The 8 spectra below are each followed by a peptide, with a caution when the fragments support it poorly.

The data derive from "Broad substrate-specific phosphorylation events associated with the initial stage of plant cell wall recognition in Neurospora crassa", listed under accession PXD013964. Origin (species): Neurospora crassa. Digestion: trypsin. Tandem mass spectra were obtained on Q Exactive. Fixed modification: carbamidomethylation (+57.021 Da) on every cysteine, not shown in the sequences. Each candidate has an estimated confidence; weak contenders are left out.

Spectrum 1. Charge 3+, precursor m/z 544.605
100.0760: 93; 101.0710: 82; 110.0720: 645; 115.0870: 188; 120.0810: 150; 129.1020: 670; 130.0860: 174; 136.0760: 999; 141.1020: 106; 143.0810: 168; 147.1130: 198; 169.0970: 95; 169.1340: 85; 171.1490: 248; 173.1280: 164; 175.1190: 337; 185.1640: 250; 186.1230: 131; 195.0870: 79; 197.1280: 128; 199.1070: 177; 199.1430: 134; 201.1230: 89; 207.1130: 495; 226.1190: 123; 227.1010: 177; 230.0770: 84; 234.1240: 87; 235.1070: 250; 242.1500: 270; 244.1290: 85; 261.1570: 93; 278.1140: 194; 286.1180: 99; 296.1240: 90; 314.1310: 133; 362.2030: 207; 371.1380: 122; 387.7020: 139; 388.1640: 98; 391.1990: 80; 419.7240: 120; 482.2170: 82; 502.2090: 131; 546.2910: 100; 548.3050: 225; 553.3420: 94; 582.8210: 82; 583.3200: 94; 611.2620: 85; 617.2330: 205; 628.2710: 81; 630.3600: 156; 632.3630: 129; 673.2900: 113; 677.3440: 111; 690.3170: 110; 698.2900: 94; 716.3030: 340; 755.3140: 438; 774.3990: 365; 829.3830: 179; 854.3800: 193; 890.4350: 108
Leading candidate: YNLANGGPAPESVTNK
ID confidence: 0.99
Formula: C70H110N20O25; Protein match: Phosphoglucomutase (NCU10058, Q7SCJ9); Location: 128-143
Matched peaks: 129.10 -> y1-H2O | 130.09 -> y1-NH3 | 136.08 -> immonium Y | 147.11 -> y1 | 226.12 -> GPA internal | 244.13 -> y2-NH3 | 261.16 -> y2 | 278.11 -> b2 | 362.20 -> y3 | 387.70 -> y7^2+ | 391.20 -> b3 | 548.31 -> y5 | 673.29 -> b7-NH3 | 677.34 -> y6 | 690.32 -> b7 | 774.40 -> y7

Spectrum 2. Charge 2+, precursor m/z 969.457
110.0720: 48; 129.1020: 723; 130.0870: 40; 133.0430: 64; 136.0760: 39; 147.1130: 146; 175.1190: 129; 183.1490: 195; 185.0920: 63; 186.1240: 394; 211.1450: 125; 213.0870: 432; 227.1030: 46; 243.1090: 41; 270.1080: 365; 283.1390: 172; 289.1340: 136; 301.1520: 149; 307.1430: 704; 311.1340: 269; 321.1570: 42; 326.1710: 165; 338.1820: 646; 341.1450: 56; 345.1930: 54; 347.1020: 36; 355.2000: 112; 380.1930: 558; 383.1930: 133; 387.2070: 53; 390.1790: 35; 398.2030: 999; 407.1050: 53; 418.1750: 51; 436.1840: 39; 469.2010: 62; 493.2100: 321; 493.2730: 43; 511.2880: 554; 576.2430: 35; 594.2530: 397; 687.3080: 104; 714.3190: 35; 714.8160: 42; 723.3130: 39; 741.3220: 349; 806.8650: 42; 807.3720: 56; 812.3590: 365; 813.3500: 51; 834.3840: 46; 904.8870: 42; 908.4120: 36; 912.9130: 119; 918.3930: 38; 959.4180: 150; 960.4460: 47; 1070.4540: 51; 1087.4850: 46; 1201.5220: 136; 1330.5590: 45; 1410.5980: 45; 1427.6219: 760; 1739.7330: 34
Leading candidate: IPDGKPENQFAFTGECK
ID confidence: 0.99
Formula: C85H128N22O28S; Protein match: Inorganic pyrophosphatase (ipp-1, Q6MVH7); Location: 197-213
Matched peaks: 129.10 -> y1-H2O | 130.09 -> y1-NH3 | 133.04 -> immonium C(cam) | 147.11 -> y1 | 183.15 -> a2 | 185.09 -> PD-CO internal | 186.12 -> GK internal | 211.15 -> b2 | 213.09 -> PD internal | 227.10 -> PE internal | 243.11 -> NQ internal | 270.11 -> PDG internal | 289.13 -> y2-H2O | 301.15 -> DGK internal | 307.14 -> y2 | 326.17 -> b3 | 341.15 -> PEN internal | 347.10 -> GEC internal | 383.19 -> b4 | 390.18 -> NQF internal | 398.20 -> PDGK internal | 418.18 -> y3-H2O | 436.18 -> y3 | 469.20 -> PENQ internal | 493.21 -> y4 | 493.27 -> b5-H2O | 511.29 -> b5 | 576.24 -> y5-H2O | 594.25 -> y5 | 687.31 -> PENQFA internal | 714.32 -> y12^2+ | 714.82 -> y12^2+ isotope | 723.31 -> y6-H2O | 741.32 -> y6 | 806.87 -> y14^2+ | 807.37 -> b15-H2O^2+ | 812.36 -> y7 | 834.38 -> b8-NH3 | 912.91 -> y16^2+ | 959.42 -> y8 | 960.45 -> precursor-H2O^2+ | 1070.45 -> y9-NH3 | 1087.49 -> y9 | 1201.52 -> y10 | 1330.56 -> y11 | 1410.60 -> y12-NH3 | 1427.62 -> y12

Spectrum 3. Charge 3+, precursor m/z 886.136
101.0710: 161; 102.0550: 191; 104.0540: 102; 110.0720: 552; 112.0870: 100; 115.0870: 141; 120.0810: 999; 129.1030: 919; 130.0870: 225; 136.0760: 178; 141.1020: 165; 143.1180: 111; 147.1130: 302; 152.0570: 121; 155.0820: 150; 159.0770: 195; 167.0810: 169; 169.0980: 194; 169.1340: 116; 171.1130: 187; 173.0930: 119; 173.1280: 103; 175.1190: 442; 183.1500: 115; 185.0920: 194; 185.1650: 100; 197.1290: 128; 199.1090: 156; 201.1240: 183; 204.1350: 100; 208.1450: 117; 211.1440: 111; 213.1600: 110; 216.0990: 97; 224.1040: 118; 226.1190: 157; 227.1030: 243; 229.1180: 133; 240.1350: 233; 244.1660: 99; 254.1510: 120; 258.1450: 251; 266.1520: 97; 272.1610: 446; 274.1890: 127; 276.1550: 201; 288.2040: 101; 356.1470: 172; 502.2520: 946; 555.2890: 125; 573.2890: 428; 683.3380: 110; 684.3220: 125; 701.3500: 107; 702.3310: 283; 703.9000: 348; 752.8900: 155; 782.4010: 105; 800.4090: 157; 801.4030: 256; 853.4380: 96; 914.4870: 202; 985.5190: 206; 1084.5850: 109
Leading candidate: TGLVDASGVASLLGTTEVAIVEAPEEK
ID confidence: 0.99
Formula: C115H194N28O43; Protein match: Heat shock protein 60 (hsp60, Q1K566); Location: 530-556
Matched peaks: 102.06 -> immonium E | 129.10 -> y1-H2O | 130.09 -> y1-NH3 | 147.11 -> y1 | 159.08 -> b2 | 216.10 -> ASG internal | 244.17 -> a3 | 254.15 -> b3-H2O | 258.15 -> y2-H2O | 272.16 -> b3 | 276.16 -> y2 | 356.15 -> PEE internal | 502.25 -> y4 | 573.29 -> y5 | 683.34 -> b8-H2O | 684.32 -> y6-H2O | 701.35 -> b8 | 702.33 -> y6 | 782.40 -> b9-H2O | 800.41 -> b9 | 801.40 -> y7 | 853.44 -> b10-H2O | 914.49 -> y8 | 985.52 -> y9 | 1084.59 -> y10

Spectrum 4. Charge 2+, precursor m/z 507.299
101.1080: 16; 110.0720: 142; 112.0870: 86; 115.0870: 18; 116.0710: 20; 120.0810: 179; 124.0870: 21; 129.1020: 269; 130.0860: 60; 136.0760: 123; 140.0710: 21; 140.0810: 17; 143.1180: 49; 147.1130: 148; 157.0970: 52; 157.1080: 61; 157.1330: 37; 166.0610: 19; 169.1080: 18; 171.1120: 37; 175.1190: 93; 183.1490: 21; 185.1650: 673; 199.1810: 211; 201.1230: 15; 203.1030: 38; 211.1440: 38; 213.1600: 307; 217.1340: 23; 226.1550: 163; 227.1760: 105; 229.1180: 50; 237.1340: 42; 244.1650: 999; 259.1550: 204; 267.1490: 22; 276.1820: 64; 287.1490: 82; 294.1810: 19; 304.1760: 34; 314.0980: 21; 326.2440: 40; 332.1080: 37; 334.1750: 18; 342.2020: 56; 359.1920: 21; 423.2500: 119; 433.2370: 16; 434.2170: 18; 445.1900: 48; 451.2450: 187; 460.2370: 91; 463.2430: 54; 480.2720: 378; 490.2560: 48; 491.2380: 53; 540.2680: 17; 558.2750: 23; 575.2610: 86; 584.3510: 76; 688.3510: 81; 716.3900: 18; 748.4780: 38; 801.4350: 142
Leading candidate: VIIIDTDPK
ID confidence: 0.99
Formula: C46H80N10O15; Protein match: Mitochondrial import inner membrane translocase subunit tim50 (tim50, Q874C1); Location: 345-353
Matched peaks: 101.11 -> immonium K | 129.10 -> y1-H2O | 130.09 -> y1-NH3 | 147.11 -> y1 | 185.17 -> a2 | 199.18 -> II-CO internal | 201.12 -> ID-CO internal | 213.16 -> b2 | 226.16 -> y2-H2O | 227.18 -> II internal | 229.12 -> ID internal | 244.17 -> y2 | 314.10 -> DTD-H2O internal | 326.24 -> b3 | 332.11 -> DTD internal | 342.20 -> IID internal | 359.19 -> y3 | 445.19 -> IDTD internal | 460.24 -> y4 | 575.26 -> y5 | 688.35 -> y6 | 801.44 -> y7

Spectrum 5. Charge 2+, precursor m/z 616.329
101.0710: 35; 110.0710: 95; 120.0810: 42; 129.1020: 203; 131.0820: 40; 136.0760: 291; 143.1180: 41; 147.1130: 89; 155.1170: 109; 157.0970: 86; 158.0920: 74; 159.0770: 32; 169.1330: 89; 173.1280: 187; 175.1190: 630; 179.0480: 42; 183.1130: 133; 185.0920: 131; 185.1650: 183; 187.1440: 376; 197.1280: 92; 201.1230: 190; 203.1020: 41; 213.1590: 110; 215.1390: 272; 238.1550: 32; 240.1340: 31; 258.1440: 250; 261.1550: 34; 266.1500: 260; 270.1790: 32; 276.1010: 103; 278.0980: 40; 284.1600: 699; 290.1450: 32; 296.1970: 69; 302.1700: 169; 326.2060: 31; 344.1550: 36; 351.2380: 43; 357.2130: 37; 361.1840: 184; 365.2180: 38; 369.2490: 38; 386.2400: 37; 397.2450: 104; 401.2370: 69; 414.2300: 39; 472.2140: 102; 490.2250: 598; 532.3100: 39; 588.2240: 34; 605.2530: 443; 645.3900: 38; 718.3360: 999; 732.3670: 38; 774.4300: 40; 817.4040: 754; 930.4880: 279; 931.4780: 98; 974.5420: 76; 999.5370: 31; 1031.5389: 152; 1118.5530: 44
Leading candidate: LSTLVLDEADR
ID confidence: 0.99
Formula: C52H90N14O20; Protein match: ATP-dependent RNA helicase cyt-19, mitochondrial (cyt-19, Q1K8F7); Location: 235-245
Matched peaks: 158.09 -> y1-NH3 | 173.13 -> a2 | 175.12 -> y1 | 183.11 -> b2-H2O | 185.17 -> LV-CO internal | 187.14 -> TL-CO internal | 197.13 -> TL-H2O internal | 201.12 -> b2 | 213.16 -> LV internal | 215.14 -> TL internal | 284.16 -> b3-H2O | 290.15 -> y2 | 302.17 -> b3 | 344.16 -> y3-NH3 | 361.18 -> y3 | 397.25 -> b4-H2O | 401.24 -> STLV internal | 472.21 -> y4-H2O | 490.23 -> y4 | 588.22 -> y5-NH3 | 605.25 -> y5 | 718.34 -> y6 | 817.40 -> y7 | 930.49 -> y8 | 1031.54 -> y9

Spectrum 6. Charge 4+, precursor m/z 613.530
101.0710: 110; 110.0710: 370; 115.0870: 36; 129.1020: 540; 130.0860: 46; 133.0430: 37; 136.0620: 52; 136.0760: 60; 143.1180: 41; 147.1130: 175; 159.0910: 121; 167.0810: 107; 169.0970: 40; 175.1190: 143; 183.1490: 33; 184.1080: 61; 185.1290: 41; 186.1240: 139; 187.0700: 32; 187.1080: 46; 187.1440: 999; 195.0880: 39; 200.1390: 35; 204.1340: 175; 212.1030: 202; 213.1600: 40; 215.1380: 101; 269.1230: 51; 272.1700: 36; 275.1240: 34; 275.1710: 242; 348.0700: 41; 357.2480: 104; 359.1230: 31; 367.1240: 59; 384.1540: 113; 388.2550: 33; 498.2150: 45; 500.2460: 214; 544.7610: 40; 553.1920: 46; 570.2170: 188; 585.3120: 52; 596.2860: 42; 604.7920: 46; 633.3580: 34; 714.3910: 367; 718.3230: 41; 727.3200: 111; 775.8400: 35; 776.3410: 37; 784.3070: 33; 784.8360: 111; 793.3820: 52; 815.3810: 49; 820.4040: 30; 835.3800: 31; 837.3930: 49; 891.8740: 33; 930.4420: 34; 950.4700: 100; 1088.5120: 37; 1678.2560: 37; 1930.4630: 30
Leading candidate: TIPNGDADVDGNGHGTHCSGTIAGK
ID confidence: 0.90
Formula: C98H155N33O39S; Protein match: Serine protease p2 (NCU00673, Q7SHY0); Location: 209-233
Matched peaks: 110.07 -> immonium H | 129.10 -> y1-H2O | 130.09 -> y1-NH3 | 133.04 -> immonium C(cam) | 147.11 -> y1 | 184.11 -> PN-CO internal | 185.13 -> IA internal | 186.12 -> y2-H2O | 187.07 -> DA internal | 187.11 -> y2-NH3 | 187.14 -> a2 | 195.09 -> GH internal | 204.13 -> y2 | 212.10 -> PN internal | 215.14 -> b2 | 269.12 -> PNG internal | 275.17 -> y3 | 388.26 -> y4 | 544.76 -> y11^2+ | 570.22 -> PNGDAD internal | 633.36 -> y7 | 718.32 -> y15-H2O^2+ | 775.84 -> y16-H2O^2+ | 776.34 -> y16-NH3^2+ | 784.84 -> y16^2+ | 793.38 -> y8 | 930.44 -> y9 | 1088.51 -> y11

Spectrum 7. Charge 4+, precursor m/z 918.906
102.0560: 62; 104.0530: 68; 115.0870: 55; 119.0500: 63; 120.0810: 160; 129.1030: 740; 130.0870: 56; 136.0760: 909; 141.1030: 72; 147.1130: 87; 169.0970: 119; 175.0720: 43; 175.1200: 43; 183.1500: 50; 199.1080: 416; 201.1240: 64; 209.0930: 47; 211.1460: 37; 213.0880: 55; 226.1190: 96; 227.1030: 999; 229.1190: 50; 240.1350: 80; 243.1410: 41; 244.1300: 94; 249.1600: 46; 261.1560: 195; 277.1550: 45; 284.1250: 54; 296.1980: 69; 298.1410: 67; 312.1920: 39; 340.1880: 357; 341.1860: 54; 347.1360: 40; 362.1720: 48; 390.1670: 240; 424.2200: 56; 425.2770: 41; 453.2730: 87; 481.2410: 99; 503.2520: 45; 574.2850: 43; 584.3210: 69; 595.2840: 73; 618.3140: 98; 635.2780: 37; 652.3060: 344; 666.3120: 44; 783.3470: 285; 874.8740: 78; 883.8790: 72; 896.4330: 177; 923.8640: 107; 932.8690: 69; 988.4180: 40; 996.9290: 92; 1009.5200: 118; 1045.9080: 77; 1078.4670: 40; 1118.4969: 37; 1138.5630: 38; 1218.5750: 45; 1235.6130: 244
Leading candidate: LDMKDEDRTNTFCGT[+79.9663]PEYLAPELLMGNGYNK
ID confidence: 0.55
Also possible: LDMKDEDRTNT[+79.9663]FCGTPEYLAPELLMGNGYNK 0.35; LDMKDEDRT[+79.9663]NTFCGTPEYLAPELLMGNGYNK 0.10
The peaks do not settle the modification site.
Protein match: non-specific serine/threonine protein kinase (stk-50, Q7RVX6); Location: 442-472
Matched peaks (best match): 102.06 -> immonium E | 104.05 -> immonium M | 120.08 -> immonium F | 129.10 -> y1-H2O | 130.09 -> y1-NH3 | 136.08 -> immonium Y | 141.10 -> AP-CO internal | 147.11 -> y1 | 169.10 -> AP internal | 199.11 -> PE-CO internal | 201.12 -> a2 | 209.09 -> PE-H2O internal | 227.10 -> PE internal | 229.12 -> b2 | 244.13 -> y2-NH3 | 249.16 -> YL-CO internal | 261.16 -> y2 | 277.16 -> YL internal | 298.14 -> APE internal | 340.19 -> PEL internal | 390.17 -> PEY internal | 424.22 -> y3 | 453.27 -> PELL internal | 481.24 -> y4 | 503.25 -> PEYL internal | 574.29 -> PEYLA internal | 595.28 -> y5 | 618.31 -> y11^2+ | 635.28 -> y6-NH3 | 652.31 -> y6 | 783.35 -> y7 | 883.88 -> b15-H3PO4^2+ | 896.43 -> y8 | 923.86 -> b15-H2O^2+ | 932.87 -> b15^2+ | 996.93 -> b17-H3PO4^2+ | 1009.52 -> y9 | 1045.91 -> b17^2+ | 1078.47 -> b18-H3PO4^2+ | 1138.56 -> y10 | 1218.58 -> y11-NH3 | 1235.61 -> y11

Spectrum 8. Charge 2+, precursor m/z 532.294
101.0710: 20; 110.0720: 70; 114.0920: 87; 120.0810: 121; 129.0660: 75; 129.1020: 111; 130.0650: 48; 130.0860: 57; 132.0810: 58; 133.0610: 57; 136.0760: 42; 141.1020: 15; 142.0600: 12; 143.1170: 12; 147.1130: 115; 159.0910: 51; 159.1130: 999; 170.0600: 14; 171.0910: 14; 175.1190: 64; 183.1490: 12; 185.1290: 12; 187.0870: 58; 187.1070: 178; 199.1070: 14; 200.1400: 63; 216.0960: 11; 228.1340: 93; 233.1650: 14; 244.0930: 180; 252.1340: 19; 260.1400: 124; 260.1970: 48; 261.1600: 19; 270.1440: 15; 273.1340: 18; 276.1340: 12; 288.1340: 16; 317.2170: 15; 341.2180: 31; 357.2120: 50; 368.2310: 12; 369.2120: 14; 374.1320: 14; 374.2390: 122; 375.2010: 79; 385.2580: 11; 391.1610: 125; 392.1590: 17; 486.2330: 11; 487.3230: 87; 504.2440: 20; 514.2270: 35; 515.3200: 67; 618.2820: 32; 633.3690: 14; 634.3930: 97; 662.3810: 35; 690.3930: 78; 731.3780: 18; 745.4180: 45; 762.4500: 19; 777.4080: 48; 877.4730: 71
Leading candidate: SVDQFLNIK
ID confidence: 0.99
Formula: C48H78N12O15; Protein match: U6 snRNA-associated Sm-like protein LSm2 (NCU07382, V5IQ99); Location: 44-52
Matched peaks: 101.07 -> immonium Q | 120.08 -> immonium F | 129.10 -> y1-H2O | 130.09 -> y1-NH3 | 147.11 -> y1 | 159.11 -> a2 | 187.11 -> b2 | 200.14 -> LN-CO internal | 216.10 -> DQ-CO internal | 228.13 -> LN internal | 233.17 -> FL-CO internal | 244.09 -> DQ internal | 260.20 -> y2 | 261.16 -> FL internal | 276.13 -> QF internal | 341.22 -> LNI internal | 357.21 -> y3-NH3 | 374.24 -> y3 | 375.20 -> FLN internal | 391.16 -> DQF internal | 487.32 -> y4 | 504.24 -> DQFL internal | 634.39 -> y5 | 745.42 -> y6-NH3 | 762.45 -> y6 | 877.47 -> y7